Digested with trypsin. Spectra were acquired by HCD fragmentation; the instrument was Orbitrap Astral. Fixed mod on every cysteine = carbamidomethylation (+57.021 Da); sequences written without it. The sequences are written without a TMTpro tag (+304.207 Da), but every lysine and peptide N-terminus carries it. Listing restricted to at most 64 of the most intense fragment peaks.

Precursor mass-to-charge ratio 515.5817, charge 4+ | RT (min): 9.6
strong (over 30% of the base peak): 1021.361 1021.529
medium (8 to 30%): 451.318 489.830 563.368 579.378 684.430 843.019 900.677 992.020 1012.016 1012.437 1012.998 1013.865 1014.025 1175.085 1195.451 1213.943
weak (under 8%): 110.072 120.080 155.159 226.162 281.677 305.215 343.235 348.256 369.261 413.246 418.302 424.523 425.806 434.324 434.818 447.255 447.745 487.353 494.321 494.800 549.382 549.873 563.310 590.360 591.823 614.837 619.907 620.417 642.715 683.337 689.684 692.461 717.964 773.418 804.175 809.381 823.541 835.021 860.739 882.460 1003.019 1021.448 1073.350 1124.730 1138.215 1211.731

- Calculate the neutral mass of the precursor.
  Computed: 2058.298 Da. Method: (m/z − 1.00728) × 4.

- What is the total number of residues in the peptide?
  Number of residues: 9.

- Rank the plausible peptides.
  KLQFLELQK
Estimated confidence: very strong

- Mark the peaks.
    120.080 immonium F
  226.162 y1^2
  281.677 y2-NH3^2
  305.215 tag ion
  369.261 b1^2
  425.806 b2^2
  451.318 y1
  489.830 b3^2
  563.368 b4^2
  579.378 y2
  619.907 b5^2
  684.430 b6^2
  692.461 y3

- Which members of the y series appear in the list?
  y1, y2 and y3.

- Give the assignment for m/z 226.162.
  mz=226.162; ion=y1^2; description=the last residue (K), charge 2+

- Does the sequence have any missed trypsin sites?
  1, located after K1.